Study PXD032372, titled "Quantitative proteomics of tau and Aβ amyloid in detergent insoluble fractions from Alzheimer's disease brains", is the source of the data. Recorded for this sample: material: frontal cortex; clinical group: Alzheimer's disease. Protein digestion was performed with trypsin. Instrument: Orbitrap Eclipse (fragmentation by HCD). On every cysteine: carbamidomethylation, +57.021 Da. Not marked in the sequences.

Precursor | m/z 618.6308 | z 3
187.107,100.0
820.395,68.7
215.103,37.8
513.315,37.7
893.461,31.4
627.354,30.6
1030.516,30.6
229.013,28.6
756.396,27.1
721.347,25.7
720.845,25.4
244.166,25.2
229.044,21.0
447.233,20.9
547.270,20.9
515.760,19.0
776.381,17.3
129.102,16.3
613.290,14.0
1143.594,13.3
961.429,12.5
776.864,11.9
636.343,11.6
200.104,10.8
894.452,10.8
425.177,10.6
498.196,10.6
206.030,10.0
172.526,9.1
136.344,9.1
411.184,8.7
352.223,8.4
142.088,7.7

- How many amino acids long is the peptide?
  Its length is 16 residues.

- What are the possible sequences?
  DVAQCHLHHENPALGR, probability 0.99

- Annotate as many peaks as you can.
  [(513.315, "y5"), (627.354, "y6"), (756.396, "y7"), (893.461, "y8"), (447.233, "y8^2+"), (1030.516, "y9"), (515.760, "y9^2+"), (1143.594, "y10"), (720.845, "y12^2+"), (820.395, "y14^2+"), (547.270, "y14^3+"), (215.103, "b2"), (961.429, "b8"), (187.107, "a2"), (200.104, "int. AQ"), (721.347, "y12^2+ isotope")]